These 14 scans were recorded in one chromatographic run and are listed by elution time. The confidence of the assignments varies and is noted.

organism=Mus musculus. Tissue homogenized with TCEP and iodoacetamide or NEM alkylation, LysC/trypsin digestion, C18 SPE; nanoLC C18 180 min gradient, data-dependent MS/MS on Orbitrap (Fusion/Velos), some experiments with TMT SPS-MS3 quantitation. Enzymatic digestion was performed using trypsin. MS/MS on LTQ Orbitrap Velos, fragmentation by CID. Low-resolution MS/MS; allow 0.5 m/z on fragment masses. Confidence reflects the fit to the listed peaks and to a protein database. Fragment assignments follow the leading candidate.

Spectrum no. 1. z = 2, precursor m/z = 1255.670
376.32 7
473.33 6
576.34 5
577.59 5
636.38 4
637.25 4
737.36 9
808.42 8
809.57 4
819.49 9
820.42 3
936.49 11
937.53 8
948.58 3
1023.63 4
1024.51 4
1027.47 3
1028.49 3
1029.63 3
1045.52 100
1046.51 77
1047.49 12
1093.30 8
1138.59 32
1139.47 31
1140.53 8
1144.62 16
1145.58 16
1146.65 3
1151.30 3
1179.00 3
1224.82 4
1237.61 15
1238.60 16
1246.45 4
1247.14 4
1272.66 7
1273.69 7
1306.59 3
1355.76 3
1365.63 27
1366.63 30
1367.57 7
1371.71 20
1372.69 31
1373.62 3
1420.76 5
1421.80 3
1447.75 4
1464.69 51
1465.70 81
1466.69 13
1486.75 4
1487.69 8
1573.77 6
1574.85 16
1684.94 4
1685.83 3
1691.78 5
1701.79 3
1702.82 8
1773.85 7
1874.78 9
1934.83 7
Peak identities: {"376.32": "y1", "473.33": "b3", "576.34": "y3", "636.38": "b4", "737.36": "b5", "808.42": "b6", "809.57": "b6 13C", "819.49": "y5", "820.42": "y5 13C", "936.49": "b7", "937.53": "b7 13C", "948.58": "y6", "1023.63": "b8", "1027.47": "y7-H2O", "1045.52": "y7", "1046.51": "y7 13C", "1138.59": "b9", "1144.62": "y8", "1237.61": "b10", "1355.76": "y10-NH3", "1366.63": "b11", "1367.57": "b11 13C", "1372.69": "y10", "1373.62": "y10 13C", "1447.75": "b12-H2O", "1465.70": "b12", "1466.69": "b12 13C", "1487.69": "y11", "1574.85": "y12", "1684.94": "y13-H2O", "1691.78": "b14", "1702.82": "y13", "1773.85": "y14", "1874.78": "y15", "1934.83": "b16"}
Match: [TMT6plex]-GSVYTAQSDVQ[Deamidated]VPENESIK[TMT6plex]
Conf.: 55%
Other contenders: [TMT6plex]-GSVYTAQSDVQVPENESIK[TMT6plex] with an M+1 precursor (prob. 20%); [TMT6plex]-GSVYTAQ[Deamidated]SDVQVPENESIK[TMT6plex] (prob. 10%)
Either deamidation, or the instrument picked a heavier isotope.

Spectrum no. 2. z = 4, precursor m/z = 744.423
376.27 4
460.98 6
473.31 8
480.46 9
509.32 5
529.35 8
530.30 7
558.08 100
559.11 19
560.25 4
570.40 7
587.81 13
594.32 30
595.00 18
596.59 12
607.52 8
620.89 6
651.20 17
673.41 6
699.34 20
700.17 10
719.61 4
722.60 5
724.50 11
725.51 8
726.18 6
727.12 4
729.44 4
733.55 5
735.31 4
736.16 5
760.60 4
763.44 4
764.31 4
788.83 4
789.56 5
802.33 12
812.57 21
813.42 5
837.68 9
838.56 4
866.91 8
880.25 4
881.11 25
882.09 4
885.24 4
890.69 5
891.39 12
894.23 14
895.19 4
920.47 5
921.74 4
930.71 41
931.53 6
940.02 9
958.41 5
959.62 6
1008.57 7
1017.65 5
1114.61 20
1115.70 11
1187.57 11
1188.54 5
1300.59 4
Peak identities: {"376.27": "y1", "473.31": "y2", "480.46": "b6++", "558.08": "y8++", "570.40": "y3", "587.81": "b13+++", "594.32": "b8++", "596.59": "y14+++", "651.20": "b9++", "699.34": "b10++", "788.83": "y12++", "802.33": "b19+++", "812.57": "b12++", "837.68": "y13++", "881.11": "b13++", "894.23": "y14++", "920.47": "y6", "930.71": "b14++", "959.62": "b6", "1017.65": "y7", "1114.61": "y8", "1115.70": "y8 13C", "1187.57": "b8", "1188.54": "b8 13C", "1300.59": "b9"}
Match: [TMT6plex]-ELSREDLDLPPEHVPPPPRPPK[TMT6plex] with an M+1 precursor
Conf.: 99%
Other contenders: none close

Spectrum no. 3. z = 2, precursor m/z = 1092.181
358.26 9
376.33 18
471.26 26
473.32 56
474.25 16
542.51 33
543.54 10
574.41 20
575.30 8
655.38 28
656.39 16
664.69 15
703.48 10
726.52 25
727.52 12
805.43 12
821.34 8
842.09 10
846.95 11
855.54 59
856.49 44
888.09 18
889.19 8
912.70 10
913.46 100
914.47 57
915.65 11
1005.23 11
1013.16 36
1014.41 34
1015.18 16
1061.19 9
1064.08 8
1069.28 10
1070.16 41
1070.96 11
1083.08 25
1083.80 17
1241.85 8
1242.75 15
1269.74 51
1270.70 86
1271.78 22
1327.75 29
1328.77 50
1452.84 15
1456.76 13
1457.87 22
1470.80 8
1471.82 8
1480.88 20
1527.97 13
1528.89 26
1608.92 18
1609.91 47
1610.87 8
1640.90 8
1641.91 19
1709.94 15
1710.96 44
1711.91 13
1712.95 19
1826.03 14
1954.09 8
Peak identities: {"358.26": "b1 or y1-H2O", "376.33": "y1", "471.26": "b2", "473.32": "y2", "474.25": "y2 13C", "574.41": "y3", "575.30": "y3 13C", "655.38": "b4", "656.39": "b4 13C", "664.69": "y8++", "703.48": "y4", "726.52": "b5", "727.52": "b5 13C", "855.54": "b6", "913.46": "y6", "914.47": "y6 13C", "1241.85": "a8", "1269.74": "b8", "1270.70": "y7", "1271.78": "y7 13C", "1327.75": "y8", "1456.76": "y9", "1527.97": "y10", "1608.92": "b11", "1640.90": "y11", "1709.94": "b12"}
Match: [TMT6plex]-QLALAEGK[TMT6plex]PIETPK[TMT6plex] with an M+1 precursor
Conf.: 99%
Other contenders: none close

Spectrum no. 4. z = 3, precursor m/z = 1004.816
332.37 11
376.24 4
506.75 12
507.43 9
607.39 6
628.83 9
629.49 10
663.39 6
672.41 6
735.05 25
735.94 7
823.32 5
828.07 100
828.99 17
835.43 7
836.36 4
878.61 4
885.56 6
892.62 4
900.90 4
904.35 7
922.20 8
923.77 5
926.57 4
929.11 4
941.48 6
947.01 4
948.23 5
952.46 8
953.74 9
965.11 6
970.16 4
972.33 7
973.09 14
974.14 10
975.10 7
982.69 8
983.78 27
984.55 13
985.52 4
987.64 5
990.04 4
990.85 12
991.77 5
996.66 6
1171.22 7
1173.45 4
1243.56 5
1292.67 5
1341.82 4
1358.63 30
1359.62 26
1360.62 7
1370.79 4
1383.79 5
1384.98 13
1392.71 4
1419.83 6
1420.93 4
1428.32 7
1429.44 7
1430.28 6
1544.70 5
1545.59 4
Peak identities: {"332.37": "y3++", "376.24": "y1", "506.75": "y6++", "628.83": "y8++", "663.39": "y3", "672.41": "b4", "735.05": "y10++", "828.07": "y12++", "835.43": "b5", "836.36": "b5 13C", "885.56": "y13++", "929.11": "y14++", "941.48": "y5", "1171.22": "y18++", "1243.56": "b9", "1358.63": "b10", "1359.62": "b10 13C", "1544.70": "b12", "1545.59": "b12 13C"}
Match: [TMT6plex]-TVIEYYSASN[Deamidated]GEPDEDAYDMRK[TMT6plex]
Conf.: 98%
Other contenders: none close

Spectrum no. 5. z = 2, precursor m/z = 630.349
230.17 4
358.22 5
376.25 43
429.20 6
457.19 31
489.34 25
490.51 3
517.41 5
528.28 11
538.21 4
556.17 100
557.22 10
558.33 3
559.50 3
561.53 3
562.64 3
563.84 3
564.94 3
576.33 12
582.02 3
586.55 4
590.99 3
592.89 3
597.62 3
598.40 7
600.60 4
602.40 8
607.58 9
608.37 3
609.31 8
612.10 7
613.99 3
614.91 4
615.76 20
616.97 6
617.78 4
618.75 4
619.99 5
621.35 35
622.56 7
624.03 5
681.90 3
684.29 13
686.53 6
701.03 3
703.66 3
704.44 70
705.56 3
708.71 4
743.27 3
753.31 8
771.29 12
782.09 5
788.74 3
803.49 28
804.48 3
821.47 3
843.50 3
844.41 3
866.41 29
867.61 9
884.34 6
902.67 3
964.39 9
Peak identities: {"376.25": "y1", "429.20": "a3", "457.19": "b3", "489.34": "y2", "490.51": "y2 13C", "528.28": "a4", "538.21": "b4-H2O", "556.17": "b4", "557.22": "b4 13C", "576.33": "y3", "609.31": "b5-H2O", "621.35": "p-H2O++", "684.29": "b6", "704.44": "y5", "705.56": "y5 13C", "743.27": "a7", "753.31": "b7-H2O", "771.29": "b7", "803.49": "y6", "804.48": "y6 13C", "866.41": "b8-H2O", "884.34": "b8"}
Match: C[Nethylmaleimide]EVVAGSLK[TMT6plex]
Conf.: 99%
Other contenders: none close

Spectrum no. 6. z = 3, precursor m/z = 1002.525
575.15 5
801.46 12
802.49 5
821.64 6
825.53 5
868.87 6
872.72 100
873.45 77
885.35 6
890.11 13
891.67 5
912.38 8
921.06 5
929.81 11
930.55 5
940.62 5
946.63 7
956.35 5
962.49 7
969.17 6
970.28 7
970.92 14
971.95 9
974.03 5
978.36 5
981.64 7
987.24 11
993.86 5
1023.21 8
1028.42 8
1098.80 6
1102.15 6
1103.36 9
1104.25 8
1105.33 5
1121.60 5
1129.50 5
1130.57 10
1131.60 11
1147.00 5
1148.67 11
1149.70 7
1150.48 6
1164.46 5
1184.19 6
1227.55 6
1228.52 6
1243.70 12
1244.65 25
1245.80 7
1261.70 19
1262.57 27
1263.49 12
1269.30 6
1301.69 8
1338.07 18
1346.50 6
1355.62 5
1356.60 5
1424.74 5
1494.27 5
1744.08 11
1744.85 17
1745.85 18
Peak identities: {"801.46": "y7", "802.49": "y7 13C", "825.53": "b14++", "872.72": "y15++", "890.11": "b15++", "929.81": "y16++", "930.55": "b16-H2O++", "970.92": "y17-H2O++", "1103.36": "b18++", "1130.57": "b9-H2O", "1131.60": "b9-NH3", "1148.67": "b9", "1149.70": "b9 13C", "1227.55": "y10", "1228.52": "y10 13C", "1243.70": "b10-H2O", "1244.65": "b10-NH3", "1261.70": "b10", "1338.07": "y24++", "1356.60": "y11", "1744.85": "y15", "1745.85": "y15 13C"}
Match: [TMT6plex]-TPQTVAGYTIPPGHQ[Deamidated]VC[Nethylmaleimide]VSPTVNQR
Conf.: 75%
Other contenders: none close

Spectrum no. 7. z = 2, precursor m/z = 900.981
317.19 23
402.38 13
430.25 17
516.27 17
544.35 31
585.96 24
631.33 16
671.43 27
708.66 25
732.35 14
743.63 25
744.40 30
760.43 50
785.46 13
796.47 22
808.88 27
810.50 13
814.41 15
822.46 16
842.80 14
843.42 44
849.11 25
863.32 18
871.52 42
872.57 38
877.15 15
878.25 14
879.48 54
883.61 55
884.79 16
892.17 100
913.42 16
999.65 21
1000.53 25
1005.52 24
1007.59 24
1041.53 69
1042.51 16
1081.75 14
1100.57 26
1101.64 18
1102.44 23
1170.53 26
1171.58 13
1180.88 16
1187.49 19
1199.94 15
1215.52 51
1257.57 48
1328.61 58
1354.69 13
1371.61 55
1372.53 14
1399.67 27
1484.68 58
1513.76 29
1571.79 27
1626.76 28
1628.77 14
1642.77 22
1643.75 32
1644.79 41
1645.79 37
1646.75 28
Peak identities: {"317.19": "b1", "402.38": "a2 or y3", "430.25": "b2", "516.27": "a3", "544.35": "b3", "585.96": "y10++", "631.33": "b4", "732.35": "a5", "760.43": "b5", "863.32": "a6", "892.17": "p-H2O++", "1041.53": "y9", "1042.51": "y9 13C", "1102.44": "b8", "1170.53": "y10", "1171.58": "y10 13C", "1215.52": "b9", "1257.57": "y11", "1328.61": "b10", "1371.61": "y12", "1372.53": "y12 13C", "1399.67": "b11", "1484.68": "y13", "1513.76": "b12", "1626.76": "b13"}
Match: [TMT6plex]-SLNSEMD[Dehydrated]NILANLR
Conf.: 85%
Other contenders: none close

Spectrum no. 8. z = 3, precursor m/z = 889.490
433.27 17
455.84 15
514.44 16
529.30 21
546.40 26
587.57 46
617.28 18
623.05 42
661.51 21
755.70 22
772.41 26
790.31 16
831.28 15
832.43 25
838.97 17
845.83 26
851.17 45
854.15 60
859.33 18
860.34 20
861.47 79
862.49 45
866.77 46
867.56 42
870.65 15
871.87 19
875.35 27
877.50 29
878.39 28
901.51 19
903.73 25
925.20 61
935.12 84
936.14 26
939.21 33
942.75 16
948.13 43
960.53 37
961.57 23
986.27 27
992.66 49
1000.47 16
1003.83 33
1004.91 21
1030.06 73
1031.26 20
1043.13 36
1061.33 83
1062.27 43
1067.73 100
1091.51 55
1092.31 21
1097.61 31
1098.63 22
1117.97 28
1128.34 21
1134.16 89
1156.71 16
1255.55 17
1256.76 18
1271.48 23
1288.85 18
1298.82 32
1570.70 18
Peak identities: {"433.27": "y2", "529.30": "y3-NH3 or b9++", "546.40": "y3", "661.51": "y4", "755.70": "y12++", "772.41": "b6", "790.31": "y5", "854.15": "b15++", "861.47": "y6", "862.49": "y6 13C", "901.51": "b7", "903.73": "b16++", "939.21": "b17++", "948.13": "y16++", "960.53": "y7", "961.57": "y7 13C", "1000.47": "b8", "1003.83": "b18++", "1061.33": "b19++", "1097.61": "y8", "1098.63": "y8 13C", "1117.97": "b20++", "1156.71": "b10", "1271.48": "b11"}
Match: [TMT6plex]-AATLADEVGVDVAQHVAEDLGK[TMT6plex]
Conf.: 99%
Other contenders: none close

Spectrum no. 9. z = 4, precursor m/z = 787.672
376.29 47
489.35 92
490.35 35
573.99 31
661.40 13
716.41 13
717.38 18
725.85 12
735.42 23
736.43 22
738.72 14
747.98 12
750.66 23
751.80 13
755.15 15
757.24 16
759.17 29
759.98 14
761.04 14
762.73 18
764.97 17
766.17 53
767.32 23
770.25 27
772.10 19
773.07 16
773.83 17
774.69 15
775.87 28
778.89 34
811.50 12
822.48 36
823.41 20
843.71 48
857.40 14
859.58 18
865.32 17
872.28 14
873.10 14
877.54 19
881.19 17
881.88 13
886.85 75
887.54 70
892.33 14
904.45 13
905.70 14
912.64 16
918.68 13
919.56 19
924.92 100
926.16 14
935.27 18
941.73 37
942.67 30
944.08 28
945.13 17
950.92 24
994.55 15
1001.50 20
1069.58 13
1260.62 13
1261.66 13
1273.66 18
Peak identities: {"376.29": "y1", "489.35": "y2", "490.35": "y2 13C", "573.99": "b8++", "717.38": "b4-H2O", "735.42": "b4", "822.48": "b5", "823.41": "b5 13C", "843.71": "b13++", "919.56": "b6", "941.73": "b15-H2O++", "944.08": "y15++", "1001.50": "y16++", "1260.62": "b9"}
Match: [TMT6plex]-TQYISPNLNPNDVTLSGC[Nethylmaleimide]TDGILK[TMT6plex] with an M+1 precursor
Conf.: 80%
Other contenders: [TMT6plex]-TQYISPNLN[Deamidated]PNDVTLSGC[Nethylmaleimide]TDGILK[TMT6plex] (prob. 5%)
Either deamidation, or the instrument picked a heavier isotope.

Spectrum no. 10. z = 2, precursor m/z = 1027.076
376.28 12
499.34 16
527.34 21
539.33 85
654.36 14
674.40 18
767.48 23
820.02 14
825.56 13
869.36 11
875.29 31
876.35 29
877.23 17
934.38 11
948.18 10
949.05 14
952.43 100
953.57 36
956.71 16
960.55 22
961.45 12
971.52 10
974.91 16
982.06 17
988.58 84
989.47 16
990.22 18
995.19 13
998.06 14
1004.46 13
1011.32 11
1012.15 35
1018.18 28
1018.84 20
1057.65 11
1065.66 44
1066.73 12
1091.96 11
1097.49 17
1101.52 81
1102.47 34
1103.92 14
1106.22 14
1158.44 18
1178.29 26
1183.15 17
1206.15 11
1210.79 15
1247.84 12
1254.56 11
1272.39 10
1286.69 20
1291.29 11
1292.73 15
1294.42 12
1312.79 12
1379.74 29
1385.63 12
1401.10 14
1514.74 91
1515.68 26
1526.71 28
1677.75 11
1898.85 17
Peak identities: {"376.28": "y1", "499.34": "a3", "527.34": "b3", "539.33": "y2", "654.36": "y3", "674.40": "b4", "767.48": "y4", "875.29": "b6", "952.43": "y6", "953.57": "y6 13C", "960.55": "a7", "971.52": "b7-NH3", "988.58": "b7", "989.47": "b7 13C", "1018.18": "p-H2O++", "1018.84": "p-NH3++", "1065.66": "y7", "1066.73": "y7 13C", "1101.52": "b8", "1102.47": "b8 13C", "1158.44": "b9", "1286.69": "b10", "1292.73": "y9", "1379.74": "y10", "1514.74": "b12", "1515.68": "b12 13C", "1526.71": "y11", "1677.75": "b13"}
Match: [TMT6plex]-D[Dehydrated]SIFSNLIGQLDYK[TMT6plex]
Conf.: 60%
Other contenders: [TMT6plex]-DS[Dehydrated]IFSNLIGQLDYK[TMT6plex] (prob. 30%)
The doubt is over which residue is modified.

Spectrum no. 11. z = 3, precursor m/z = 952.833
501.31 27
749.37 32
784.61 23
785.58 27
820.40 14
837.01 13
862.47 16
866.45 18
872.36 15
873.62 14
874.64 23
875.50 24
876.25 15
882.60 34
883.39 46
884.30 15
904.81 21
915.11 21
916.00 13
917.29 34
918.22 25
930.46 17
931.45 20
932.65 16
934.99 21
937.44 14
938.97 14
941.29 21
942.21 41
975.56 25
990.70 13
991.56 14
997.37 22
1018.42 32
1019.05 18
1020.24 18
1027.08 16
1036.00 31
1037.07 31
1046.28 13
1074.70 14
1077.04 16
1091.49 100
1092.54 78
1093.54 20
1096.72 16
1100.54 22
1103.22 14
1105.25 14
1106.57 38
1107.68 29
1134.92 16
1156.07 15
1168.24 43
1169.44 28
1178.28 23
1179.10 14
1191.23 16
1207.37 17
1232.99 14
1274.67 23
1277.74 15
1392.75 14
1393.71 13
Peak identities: {"501.31": "b3", "749.37": "y6", "862.47": "y7", "866.45": "b16-H2O++", "875.50": "b16++", "883.39": "y16++", "975.56": "y8", "1091.49": "b9", "1092.54": "b9 13C", "1106.57": "y9", "1107.68": "y9 13C", "1178.28": "y22++", "1392.75": "b12", "1393.71": "b12 13C"}
Match: [TMT6plex]-VGDPPPEGLPGFNSGVMLLNLEAM[Oxidation]R with an M+1 precursor
Conf.: 75%
Other contenders: [TMT6plex]-VGDPPPEGLPGFN[Deamidated]SGVMLLNLEAM[Oxidation]R (prob. 5%)
Either deamidation, or the instrument picked a heavier isotope.

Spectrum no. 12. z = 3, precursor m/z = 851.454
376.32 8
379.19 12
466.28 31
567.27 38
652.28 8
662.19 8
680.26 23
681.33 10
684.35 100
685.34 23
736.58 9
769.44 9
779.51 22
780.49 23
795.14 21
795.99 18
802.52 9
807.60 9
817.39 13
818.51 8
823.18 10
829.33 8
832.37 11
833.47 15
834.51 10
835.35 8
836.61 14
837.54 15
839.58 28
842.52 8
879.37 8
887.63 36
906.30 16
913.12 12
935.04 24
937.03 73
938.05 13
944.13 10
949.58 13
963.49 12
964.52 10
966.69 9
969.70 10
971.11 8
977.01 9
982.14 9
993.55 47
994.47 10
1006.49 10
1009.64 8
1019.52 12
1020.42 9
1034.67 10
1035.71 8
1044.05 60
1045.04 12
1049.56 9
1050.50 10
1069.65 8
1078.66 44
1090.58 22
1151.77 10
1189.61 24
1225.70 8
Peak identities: {"379.19": "y3", "466.28": "y4", "567.27": "y5", "680.26": "y6", "681.33": "y6 13C", "684.35": "b6", "685.34": "b6 13C", "779.51": "y7", "802.52": "y17++", "833.47": "y8-NH3", "834.51": "y8-NH3 13C", "887.63": "b19++", "935.04": "y20++", "937.03": "b20++", "949.58": "b9", "963.49": "y9", "993.55": "b21++", "1006.49": "b10", "1034.67": "y10", "1035.71": "y10 13C", "1044.05": "b22++", "1078.66": "b23-H2O++", "1189.61": "b25++"}
Match: [TMT6plex]-D[Dehydrated]GGSGVPPAGPGAASEALAVLTSFGR
Conf.: 25%
Other contenders: [TMT6plex]-DGGS[Dehydrated]GVPPAGPGAASEALAVLTSFGR (prob. 10%)
The doubt is over which residue is modified.

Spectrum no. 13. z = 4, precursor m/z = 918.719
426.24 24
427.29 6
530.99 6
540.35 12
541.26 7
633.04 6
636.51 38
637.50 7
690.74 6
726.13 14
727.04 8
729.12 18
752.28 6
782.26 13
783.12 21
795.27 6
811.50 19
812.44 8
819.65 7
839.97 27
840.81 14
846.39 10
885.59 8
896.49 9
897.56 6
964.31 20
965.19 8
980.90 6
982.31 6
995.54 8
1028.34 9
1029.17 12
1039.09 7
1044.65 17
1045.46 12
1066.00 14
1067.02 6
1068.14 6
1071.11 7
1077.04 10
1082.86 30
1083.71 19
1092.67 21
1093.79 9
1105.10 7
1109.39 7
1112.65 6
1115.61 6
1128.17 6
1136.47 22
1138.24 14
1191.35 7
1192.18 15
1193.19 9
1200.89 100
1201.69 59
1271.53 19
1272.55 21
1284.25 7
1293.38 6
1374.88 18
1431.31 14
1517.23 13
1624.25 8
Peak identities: {"426.24": "y4", "427.29": "y4 13C", "540.35": "y5", "633.04": "b10++", "636.51": "y12++", "690.74": "b11++", "726.13": "b12++", "811.50": "y8", "812.44": "y8 13C", "839.97": "b14++", "964.31": "b16++", "1028.34": "b17++", "1136.47": "b19++", "1138.24": "y21-H2O++", "1192.18": "b20-H2O++", "1200.89": "b20++", "1271.53": "y12", "1284.25": "b22-H2O++", "1293.38": "b22++", "1374.88": "b23++", "1431.31": "b24++", "1517.23": "b26++", "1624.25": "b28++"}
Match: [TMT6plex]-ILHTLLASGEDALDFTQ[Deamidated]ESEPSYIGDVNPPGR
Conf.: 55%
Other contenders: [TMT6plex]-ILHTLLASGEDALDFTQESEPSYIGDVNPPGR with an M+1 precursor (prob. 25%)
Either deamidation, or the instrument picked a heavier isotope.

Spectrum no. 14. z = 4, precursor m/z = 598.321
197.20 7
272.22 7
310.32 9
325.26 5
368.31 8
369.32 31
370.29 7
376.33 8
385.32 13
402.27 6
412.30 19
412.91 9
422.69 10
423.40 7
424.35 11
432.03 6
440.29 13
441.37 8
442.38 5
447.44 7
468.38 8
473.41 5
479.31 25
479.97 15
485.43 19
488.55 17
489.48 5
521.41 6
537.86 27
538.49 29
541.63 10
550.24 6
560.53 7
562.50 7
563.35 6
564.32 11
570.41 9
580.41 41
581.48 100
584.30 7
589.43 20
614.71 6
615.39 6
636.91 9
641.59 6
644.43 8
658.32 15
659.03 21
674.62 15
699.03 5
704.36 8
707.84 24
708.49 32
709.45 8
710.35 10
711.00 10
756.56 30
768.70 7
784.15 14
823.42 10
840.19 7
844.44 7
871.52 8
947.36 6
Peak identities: {"272.22": "y2", "369.32": "y3", "370.29": "y3 13C", "412.30": "y7++", "468.38": "y4", "550.24": "y9++", "581.48": "b9++", "614.71": "y10++", "636.91": "b10-H2O++", "644.43": "b4", "658.32": "y11++", "707.84": "y12++", "710.35": "b11++", "784.15": "b12++", "823.42": "y7", "844.44": "b6-H2O"}
Match: [TMT6plex]-TSLIMSLVSEEFPEEVPPR with an M+1 precursor
Conf.: 99%
Other contenders: none close